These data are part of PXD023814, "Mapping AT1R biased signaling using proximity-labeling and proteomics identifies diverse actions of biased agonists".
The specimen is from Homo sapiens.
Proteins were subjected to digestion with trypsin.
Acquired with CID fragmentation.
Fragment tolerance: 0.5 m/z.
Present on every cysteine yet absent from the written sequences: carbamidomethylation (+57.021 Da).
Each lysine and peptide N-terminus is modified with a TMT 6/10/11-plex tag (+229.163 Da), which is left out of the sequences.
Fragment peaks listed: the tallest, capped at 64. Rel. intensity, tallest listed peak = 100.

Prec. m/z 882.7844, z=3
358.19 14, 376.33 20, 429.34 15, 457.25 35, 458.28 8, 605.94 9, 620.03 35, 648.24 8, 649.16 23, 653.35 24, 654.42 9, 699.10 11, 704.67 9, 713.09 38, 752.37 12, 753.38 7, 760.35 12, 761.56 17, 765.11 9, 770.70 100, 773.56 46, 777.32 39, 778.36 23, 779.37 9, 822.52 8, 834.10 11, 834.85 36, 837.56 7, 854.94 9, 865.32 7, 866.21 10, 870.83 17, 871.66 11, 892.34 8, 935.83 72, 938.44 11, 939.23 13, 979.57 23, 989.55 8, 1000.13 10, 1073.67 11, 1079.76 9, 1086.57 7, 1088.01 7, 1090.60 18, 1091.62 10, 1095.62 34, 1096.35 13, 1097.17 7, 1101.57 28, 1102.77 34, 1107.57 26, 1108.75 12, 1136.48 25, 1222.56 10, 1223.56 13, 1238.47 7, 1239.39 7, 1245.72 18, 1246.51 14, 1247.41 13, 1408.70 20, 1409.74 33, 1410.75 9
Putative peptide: AGVPVVEGYHGEDQSDQCLK 99%
Calculated monoisotopic mass: 2645.3161 Da
Source protein: Methylcrotonoyl-CoA carboxylase subunit alpha, mitochondrial (MCCC1, Q96RQ3)
Protein positions: 173-192
Taxon: Homo sapiens
Precursor neutral mass: 2645.331 Da
Stretches of unproven order: A1-G2, P4-V5, E7-G8
Fragment assignments: y1 = 376.33 | y3 = 649.16 | y4 = 777.32 | y5 = 892.34 | y6 = 979.57 | y7 = 1107.57 | y8 = 1222.56 | y10 = 1408.70 | y10(2+) = 704.67 | y11(2+) = 773.56 | y12(2+) = 854.94 | y17(2+) = 1095.62 | b2 = 358.19 | b3 = 457.25 | b5 = 653.35 | b6 = 752.37 | b8 = 938.44 | b9 = 1101.57 | b10 = 1238.47 | b10(2+) = 620.03 | b11(2+) = 648.24 | b12(2+) = 713.09 | b13(2+) = 770.70 | b14(2+) = 834.85 | b16(2+) = 935.83 | b18(2+) = 1079.76 | y4-NH3 = 760.35 | y17-H2O(2+) = 1086.57 | b13-H2O(2+) = 761.56 | a3 = 429.34 | b3+i = 458.28 | b5+i = 654.42 | b6+i = 753.38 | y4+i = 778.36 | y7+i = 1108.75